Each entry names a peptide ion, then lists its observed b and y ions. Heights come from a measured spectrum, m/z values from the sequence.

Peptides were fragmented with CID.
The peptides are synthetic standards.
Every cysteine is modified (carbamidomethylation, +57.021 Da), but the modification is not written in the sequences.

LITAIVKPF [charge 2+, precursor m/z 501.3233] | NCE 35
(227.175 270) [b2]  (263.139 940) [y2]  (328.223 110) [b3]  (370.257 30) [b7(2+)]  (388.239 220) [y7(2+)]  (391.234 220) [y3]
(399.260 230) [b4]  (418.784 60) [b8(2+)]  (444.781 130) [y8(2+)]  (490.302 460) [y4]  (512.344 190) [b5]  (603.386 340) [y5]
(611.413 530) [b6]  (674.424 170) [y6]  (739.508 900) [b7]  (775.471 1000) [y7]  (888.555 10) [y8]

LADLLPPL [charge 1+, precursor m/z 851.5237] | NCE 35
(326.207 1000) [y3]  (413.239 20) [b4]  (439.292 40) [y4]  (526.324 70) [b5]  (623.376 140) [b6]  (720.429 40) [b7]
(738.440 20) [y7]

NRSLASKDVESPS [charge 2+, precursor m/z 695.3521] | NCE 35
(203.103 231) [y2]  (271.151 77) [b2]  (290.135 333) [y3]  (419.177 179) [y4]  (436.733 103) [b8(2+)]  (460.222 103) [y9(2+)]
(471.267 205) [b4]  (486.267 77) [b9(2+)]  (518.246 103) [y5]  (542.305 923) [b5]  (550.788 359) [b10(2+)]  (560.280 51) [y11(2+)]
(594.304 769) [b11(2+)]  (629.337 897) [b6]  (633.273 282) [y6]  (638.331 641) [y12(2+)]  (642.831 718) [b12(2+)]  (757.432 410) [b7]
(848.400 256) [y8]  (872.458 590) [b8]  (971.527 513) [b9]  (1100.569 949) [b10]  (1119.553 103) [y11]  (1187.601 1000) [b11]

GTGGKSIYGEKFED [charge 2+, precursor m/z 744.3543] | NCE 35
(263.087 22) [y2]  (382.701 67) [b8(2+)]  (401.214 111) [b5]  (410.156 111) [y3]  (411.211 44) [b9(2+)]  (444.193 67) [y7(2+)]
(488.246 44) [b6]  (500.735 44) [y8(2+)]  (538.251 311) [y4]  (539.780 111) [b11(2+)]  (544.251 67) [y9(2+)]  (601.330 244) [b7]
(608.298 44) [y10(2+)]  (613.314 1000) [b12(2+)]  (636.809 22) [y11(2+)]  (665.320 244) [y12(2+)]  (667.293 67) [y5]  (677.836 1000) [b13(2+)]
(724.315 333) [y6]  (764.394 222) [b8]  (821.415 44) [b9]  (887.378 378) [y7]  (950.458 444) [b10]  (1000.462 133) [y8]
(1078.553 355) [b11]  (1087.494 333) [y9]  (1225.621 44) [b12]  (1329.632 22) [y12]

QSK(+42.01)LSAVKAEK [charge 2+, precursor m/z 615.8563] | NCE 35
(216.098 30) [b2]  (276.155 120) [y2]  (287.682 20) [y5(2+)]  (293.663 20) [b5(2+)]  (329.182 60) [b6(2+)]  (347.193 350) [y3]
(366.716 30) [y7(2+)]  (378.716 10) [b7(2+)]  (386.203 250) [b3]  (423.258 40) [y8(2+)]  (442.764 40) [b8(2+)]  (475.287 350) [y4]
(478.282 40) [b9(2+)]  (499.287 200) [b4]  (508.311 340) [y9(2+)]  (542.803 450) [b10(2+)]  (551.827 340) [y10(2+)]  (574.356 310) [y5]
(586.320 170) [b5]  (645.393 290) [y6]  (657.357 70) [b6]  (732.425 1000) [y7]  (756.425 190) [b7]  (845.509 630) [y8]
(884.520 100) [b8]  (955.557 160) [b9]  (1015.615 250) [y9]  (1084.600 350) [b10]  (1102.647 130) [y10]

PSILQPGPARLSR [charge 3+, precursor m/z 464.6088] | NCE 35
(185.092 90) [b2]  (262.151 10) [y2]  (298.176 80) [b3]  (378.727 30) [y7(2+)]  (411.260 40) [b4]  (427.254 430) [y8(2+)]
(491.283 310) [y9(2+)]  (509.296 50) [b10(2+)]  (539.319 70) [b5]  (547.825 550) [y10(2+)]  (604.367 1000) [y11(2+)]  (609.354 10) [b12(2+)]
(647.883 740) [y12(2+)]  (756.448 10) [y7]

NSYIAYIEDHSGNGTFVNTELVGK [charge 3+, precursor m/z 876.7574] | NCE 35
(303.203 30) [y3]  (365.146 220) [b3]  (416.287 40) [y4]  (478.230 100) [b4]  (503.782 90) [y9(2+)]  (545.329 60) [y5]
(549.267 140) [b5]  (554.306 30) [y10(2+)]  (582.817 50) [y11(2+)]  (603.775 60) [b10(2+)]  (639.838 80) [y12(2+)]  (646.377 100) [y6]
(647.291 70) [b11(2+)]  (668.349 70) [y13(2+)]  (675.802 60) [b12(2+)]  (712.330 120) [b6]  (732.823 100) [b13(2+)]  (760.420 370) [y7]
(761.334 260) [b14(2+)]  (780.394 140) [y15(2+)]  (811.858 510) [b15(2+)]  (825.414 290) [b7]  (837.908 250) [y16(2+)]  (859.488 1000) [y8]
(885.392 50) [b16(2+)]  (902.429 150) [y17(2+)]  (934.926 180) [b17(2+)]  (954.457 70) [b8]  (958.971 190) [y18(2+)]  (991.948 80) [b18(2+)]
(1006.557 540) [y9]  (1040.503 490) [y19(2+)]  (1042.471 130) [b19(2+)]  (1069.484 80) [b9]  (1076.021 860) [y20(2+)]  (1106.993 100) [b20(2+)]
(1107.604 110) [y10]  (1132.563 440) [y21(2+)]  (1163.535 160) [b21(2+)]  (1164.626 210) [y11]  (1206.543 90) [b10]  (1213.069 420) [b22(2+)]
(1214.095 470) [y22(2+)]  (1241.580 60) [b23(2+)]  (1257.611 60) [y23(2+)]  (1278.669 50) [y12]  (1293.575 40) [b11]  (1350.596 30) [b12]
(1422.722 20) [y14]  (1464.639 30) [b13]  (1521.661 20) [b14]  (1622.708 30) [b15]

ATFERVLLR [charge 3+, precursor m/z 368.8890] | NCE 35
(144.605 60) [y2(2+)]  (173.092 140) [b2]  (288.203 30) [y2]  (328.732 20) [y5(2+)]  (352.690 10) [b6(2+)]  (393.253 80) [y6(2+)]
(401.287 30) [y3]  (409.232 20) [b7(2+)]  (466.787 1000) [y7(2+)]  (517.311 150) [y8(2+)]

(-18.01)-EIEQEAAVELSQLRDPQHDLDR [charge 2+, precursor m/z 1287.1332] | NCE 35
(403.230 60) [y3]  (518.257 10) [y4]  (611.267 30) [b5]  (655.316 20) [y5]  (682.304 30) [b6]  (753.341 30) [b7]
(796.911 70) [y13(2+)]  (852.410 20) [b8]  (861.432 10) [y14(2+)]  (880.427 950) [y7]  (946.485 20) [y16(2+)]  (959.979 10) [b17(2+)]
(982.003 80) [y17(2+)]  (995.454 30) [y8]  (1046.525 10) [y18(2+)]  (1086.022 10) [b19(2+)]  (1110.554 50) [y19(2+)]  (1200.077 30) [b21(2+)]
(1264.639 20) [y10]  (1578.812 30) [b14]  (1693.839 1000) [b15]  (1918.950 10) [b17]